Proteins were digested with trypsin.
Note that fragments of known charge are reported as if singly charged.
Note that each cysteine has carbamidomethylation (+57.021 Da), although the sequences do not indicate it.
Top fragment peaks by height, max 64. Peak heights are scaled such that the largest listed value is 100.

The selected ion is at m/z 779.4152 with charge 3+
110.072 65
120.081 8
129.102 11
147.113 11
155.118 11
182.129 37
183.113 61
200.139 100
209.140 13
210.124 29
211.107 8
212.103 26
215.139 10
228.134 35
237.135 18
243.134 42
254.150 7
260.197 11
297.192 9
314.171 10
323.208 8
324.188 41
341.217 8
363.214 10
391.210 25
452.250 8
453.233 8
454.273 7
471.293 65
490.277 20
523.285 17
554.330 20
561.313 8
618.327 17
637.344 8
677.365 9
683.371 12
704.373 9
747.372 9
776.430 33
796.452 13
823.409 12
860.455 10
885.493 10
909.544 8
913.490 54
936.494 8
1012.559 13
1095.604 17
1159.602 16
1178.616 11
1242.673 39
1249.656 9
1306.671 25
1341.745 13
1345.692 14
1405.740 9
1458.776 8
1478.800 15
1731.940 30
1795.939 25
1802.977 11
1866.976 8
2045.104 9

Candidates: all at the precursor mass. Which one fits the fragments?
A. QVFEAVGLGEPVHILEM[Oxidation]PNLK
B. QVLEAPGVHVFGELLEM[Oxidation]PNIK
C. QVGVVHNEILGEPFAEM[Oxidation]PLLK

B: QVLEAPGVHVFGELLEM[Oxidation]PNIK.

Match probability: 99%
Peak annotations:
m/z 110.07: immonium H
m/z 120.08: immonium F
m/z 129.10: y1-H2O
m/z 147.11: y1
m/z 200.14: a2
m/z 209.14: internal-VH-CO
m/z 210.12: b2-H2O
m/z 211.11: b2-NH3
m/z 212.10: internal-PN
m/z 215.14: internal-LE-CO
m/z 228.13: b2
m/z 237.14: internal-VH
m/z 243.13: internal-LE
m/z 254.15: internal-PGV
m/z 260.20: y2
m/z 314.17: internal-LEA
m/z 323.21: b3-H2O
m/z 324.19: b3-NH3
m/z 341.22: b3
m/z 391.21: internal-PGVH
m/z 452.25: b4-H2O
m/z 453.23: b4-NH3
m/z 471.29: y4
m/z 490.28: internal-PGVHV
m/z 523.29: b5-H2O
m/z 554.33: y5-CH4SO
m/z 618.33: y5
m/z 637.34: internal-PGVHVF
m/z 677.37: b7-H2O
m/z 683.37: y6-CH4SO
m/z 747.37: y6
m/z 776.43: b8-H2O
m/z 796.45: y7-CH4SO
m/z 860.46: y7
m/z 909.54: y8-CH4SO
m/z 913.49: b9-H2O
m/z 1012.56: b10-H2O
m/z 1095.60: y10-CH4SO
m/z 1159.60: y10
m/z 1242.67: y11-CH4SO
m/z 1306.67: y11
m/z 1341.75: y12-CH4SO
m/z 1345.69: b13-H2O
m/z 1405.74: y12
m/z 1458.78: b14-H2O
m/z 1478.80: y13-CH4SO
m/z 1731.94: y16-CH4SO
m/z 1795.94: y16
m/z 1802.98: y17-CH4SO
m/z 1866.98: y17
m/z 2045.10: y19-CH4SO